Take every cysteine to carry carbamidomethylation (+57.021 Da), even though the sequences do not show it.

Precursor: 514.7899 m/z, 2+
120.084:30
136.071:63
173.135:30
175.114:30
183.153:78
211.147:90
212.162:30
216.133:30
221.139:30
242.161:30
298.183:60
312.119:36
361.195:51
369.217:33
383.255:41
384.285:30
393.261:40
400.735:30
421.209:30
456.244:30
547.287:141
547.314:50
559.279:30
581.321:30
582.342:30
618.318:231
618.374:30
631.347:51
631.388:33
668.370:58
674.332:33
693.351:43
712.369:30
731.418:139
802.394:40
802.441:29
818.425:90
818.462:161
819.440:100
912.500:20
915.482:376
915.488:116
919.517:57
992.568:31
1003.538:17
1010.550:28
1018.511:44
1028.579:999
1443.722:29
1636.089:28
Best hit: LPSIASVADR, almost certain
Elemental formula: C44H77N13O15 | Monoisotopic mass: 1027.5662 Da | Neutral mass: 1027.565 Da | Stretches of unproven order: S6-R10
Identified fragments: 547.287 is y5, 618.318 is y6, 731.418 is y7, 818.425 is y8, 915.488 is y9, 211.147 is b2, 183.153 is a2, 1028.579 is p, 369.217 is int(PSIA), 456.244 is int(PSIAS)

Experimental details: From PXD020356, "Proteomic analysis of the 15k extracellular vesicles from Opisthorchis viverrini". Sample species: Opisthorchis viverrini. Conditions of this sample: material: extracellular vesicles pelleting at 15,000 g (microvesicles); extract: EV cargo (luminal) proteins. Peptides were generated by digestion with trypsin. Acquired on TripleTOF 6600.